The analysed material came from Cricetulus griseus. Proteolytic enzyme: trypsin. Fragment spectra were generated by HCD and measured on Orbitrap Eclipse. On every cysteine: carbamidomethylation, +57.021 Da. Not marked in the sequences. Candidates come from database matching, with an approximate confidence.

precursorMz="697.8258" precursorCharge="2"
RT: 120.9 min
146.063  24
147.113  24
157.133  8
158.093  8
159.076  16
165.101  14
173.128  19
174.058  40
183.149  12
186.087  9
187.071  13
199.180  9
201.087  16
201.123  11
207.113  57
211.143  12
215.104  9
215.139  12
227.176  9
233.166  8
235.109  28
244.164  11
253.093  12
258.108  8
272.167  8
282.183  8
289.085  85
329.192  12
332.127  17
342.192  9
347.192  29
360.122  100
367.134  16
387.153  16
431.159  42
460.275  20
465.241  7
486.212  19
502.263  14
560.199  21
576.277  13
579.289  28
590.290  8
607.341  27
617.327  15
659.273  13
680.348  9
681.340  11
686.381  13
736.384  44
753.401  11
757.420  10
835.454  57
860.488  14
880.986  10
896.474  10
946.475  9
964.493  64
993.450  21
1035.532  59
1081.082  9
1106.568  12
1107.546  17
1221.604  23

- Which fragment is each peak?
  147.113 y1 | 347.192 y3 | 460.275 y4 | 607.341 y5 | 736.384 y6 | 835.454 y7 | 964.493 y8 | 1035.532 y9 | 1106.568 y10 | 1221.604 y11 | 174.058 b1 | 289.085 b2 | 360.122 b3 | 431.159 b4 | 560.199 b5 | 659.273 b6 | 946.475 y8-H2O | 146.063 a1 | 332.127 a3 | 159.076 int. DA-CO | 187.071 int. DA | 201.087 int. AE | 258.108 int. DAA | 387.153 int. DAAE

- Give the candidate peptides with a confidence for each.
  (+42.01)-MDAAEVEFLAEK, near certain, 99%

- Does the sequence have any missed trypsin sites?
  None present.

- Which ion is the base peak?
  m/z 360.122 is identified as b3, representing the first 3 residues (MDA), charge 1+.

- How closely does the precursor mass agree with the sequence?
  m/z (calc) = 697.8290; error = -4.6 ppm.